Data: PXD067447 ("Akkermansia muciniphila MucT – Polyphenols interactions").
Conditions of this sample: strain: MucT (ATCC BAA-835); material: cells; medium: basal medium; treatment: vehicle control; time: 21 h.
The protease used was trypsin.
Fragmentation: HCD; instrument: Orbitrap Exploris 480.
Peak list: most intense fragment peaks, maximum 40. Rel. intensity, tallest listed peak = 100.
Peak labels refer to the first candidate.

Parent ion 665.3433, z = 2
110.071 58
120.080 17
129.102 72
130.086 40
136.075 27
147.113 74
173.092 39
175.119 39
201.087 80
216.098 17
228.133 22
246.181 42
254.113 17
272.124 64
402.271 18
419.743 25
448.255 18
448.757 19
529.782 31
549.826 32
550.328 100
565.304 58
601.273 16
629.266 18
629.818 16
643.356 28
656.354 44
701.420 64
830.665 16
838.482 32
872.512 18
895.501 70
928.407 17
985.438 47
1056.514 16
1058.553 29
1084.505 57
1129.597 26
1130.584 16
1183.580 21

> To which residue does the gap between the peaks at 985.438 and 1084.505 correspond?
The residue mass of valine (V) is 99.068, which matches the gap of 99.067.

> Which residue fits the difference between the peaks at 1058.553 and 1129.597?
The gap equals 71.044 and corresponds to alanine (A), which has a residue mass of 71.037.

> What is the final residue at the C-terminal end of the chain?
K (lysine).

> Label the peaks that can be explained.
- 110.071: imm H
- 129.102: y(1)-18
- 130.086: y(1)-17
- 136.075: imm Y
- 147.113: y(1)
- 173.092: a(2)
- 201.087: b(2)
- 246.181: y(2)
- 254.113: b(3)-18
- 272.124: b(3)
- 402.271: y(4)
- 419.743: y(8)^2
- 448.255: y(9)^2
- 448.757: y(9)^2 iso1
- 529.782: y(10)^2
- 565.304: y(11)^2
- 601.273: a(6)
- 629.266: b(6)
- 701.420: y(7)
- 838.482: y(8)
- 895.501: y(9)
- 928.407: b(9)
- 985.438: b(10)
- 1056.514: a(11)
- 1058.553: y(10)
- 1084.505: b(11)
- 1129.597: y(11)
- 1183.580: b(12)

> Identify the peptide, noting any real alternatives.
#1 AEAYGHGLEGVVK: very strong

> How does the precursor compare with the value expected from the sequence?
The mass error is -0.3 ppm, as the calculated m/z is 665.3435.